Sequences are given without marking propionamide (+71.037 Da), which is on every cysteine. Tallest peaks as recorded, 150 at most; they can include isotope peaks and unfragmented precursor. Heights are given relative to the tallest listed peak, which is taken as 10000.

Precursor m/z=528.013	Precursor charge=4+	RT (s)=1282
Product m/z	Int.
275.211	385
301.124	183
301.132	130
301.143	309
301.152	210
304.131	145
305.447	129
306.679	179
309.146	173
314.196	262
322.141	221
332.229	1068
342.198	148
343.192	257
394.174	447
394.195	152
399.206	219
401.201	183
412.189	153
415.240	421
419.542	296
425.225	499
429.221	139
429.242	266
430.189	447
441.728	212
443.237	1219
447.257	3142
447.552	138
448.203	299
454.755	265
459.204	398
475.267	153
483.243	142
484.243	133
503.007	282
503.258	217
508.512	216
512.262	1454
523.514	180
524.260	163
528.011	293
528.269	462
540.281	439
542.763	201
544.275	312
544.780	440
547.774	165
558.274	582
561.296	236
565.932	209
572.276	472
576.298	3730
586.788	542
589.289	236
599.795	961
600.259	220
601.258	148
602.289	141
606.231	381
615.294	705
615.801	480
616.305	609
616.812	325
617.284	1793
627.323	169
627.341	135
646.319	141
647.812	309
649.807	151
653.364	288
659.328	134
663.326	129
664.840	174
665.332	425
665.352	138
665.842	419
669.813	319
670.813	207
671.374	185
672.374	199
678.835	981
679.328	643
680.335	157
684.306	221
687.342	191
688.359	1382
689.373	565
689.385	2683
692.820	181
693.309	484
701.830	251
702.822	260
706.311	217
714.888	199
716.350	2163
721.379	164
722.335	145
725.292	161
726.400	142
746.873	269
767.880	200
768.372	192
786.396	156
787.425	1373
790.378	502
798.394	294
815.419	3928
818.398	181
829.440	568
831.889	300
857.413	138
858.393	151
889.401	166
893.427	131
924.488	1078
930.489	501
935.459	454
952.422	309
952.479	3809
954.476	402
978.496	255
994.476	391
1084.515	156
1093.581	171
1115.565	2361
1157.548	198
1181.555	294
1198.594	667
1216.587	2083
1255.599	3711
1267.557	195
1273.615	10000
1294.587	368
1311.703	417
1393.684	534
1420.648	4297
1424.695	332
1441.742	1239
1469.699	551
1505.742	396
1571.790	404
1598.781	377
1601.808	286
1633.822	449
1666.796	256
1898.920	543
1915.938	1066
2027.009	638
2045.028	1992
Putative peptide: RGQTCVVHYTGM[Oxidation]LEDGKK
Certainty: near certain
Modified residues: oxidation on M12
Chemical formula: C88H145N27O29S2
Share of listed intensity explained: 63%
Cleavages seen: 13 of 17
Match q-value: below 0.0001
Source protein: Peptidyl-prolyl cis-trans isomerase FKBP1A (FKBP1A, P62942)
Position in protein: 19-36
Organism: Homo sapiens
Measured neutral mass: 2108.023 Da
Fragment annotation:
| m/z | ion |
|---|---|
| 275.211 | y2 |
| 301.152 | internal-DGK |
| 304.131 | internal-YTG-18 |
| 309.146 | b5^2 |
| 314.196 | a3 |
| 322.141 | internal-YTG |
| 332.229 | y3 |
| 399.206 | b7-18^2 |
| 415.240 | a4 |
| 425.225 | b4-18 |
| 429.242 | y4-18 |
| 443.237 | b4 |
| 447.257 | y4 |
| 523.514 | precursor-18^4 |
| 528.011 | precursor^4 |
| 558.274 | b9^2 |
| 576.298 | y5 |
| 589.289 | a5 |
| 599.795 | b10-18^2 |
| 600.259 | b5-17 |
| 601.258 | b5-17+i |
| 617.284 | b5 |
| 647.812 | y11^2 |
| 671.374 | y6-18 |
| 688.359 | a6 |
| 689.385 | y6 |
| 701.830 | b12-18^2 |
| 716.350 | b6 |
| 746.873 | y13^2 |
| 787.425 | a7 |
| 798.394 | b7-17 |
| 815.419 | b7 |
| 818.398 | y7-18 |
| 829.440 | y8-64 |
| 831.889 | b14^2 |
| 889.401 | b15^2 |
| 893.427 | y8 |
| 924.488 | a8 |
| 930.489 | y9-64 |
| 935.459 | b8-17 |
| 952.479 | b8 |
| 994.476 | y9 |
| 1157.548 | y10 |
| 1198.594 | b10-18 |
| 1216.587 | b10 |
| 1255.599 | b11-18 |
| 1273.615 | b11 |
| 1393.684 | y12 |
| 1420.648 | b12 |
| 1598.781 | b14-64 |
| 1666.796 | y14 |
| 1898.920 | b17-64 |

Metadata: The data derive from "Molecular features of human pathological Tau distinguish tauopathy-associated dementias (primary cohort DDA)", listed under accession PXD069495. In terms of species, the sample is from Homo sapiens. Recorded for this sample: material: cerebral cortex; clinical group: chronic traumatic encephalopathy; extract: sarkosyl-insoluble fraction. Proteolytic enzyme: trypsin. Analysis was carried out on timsTOF Pro.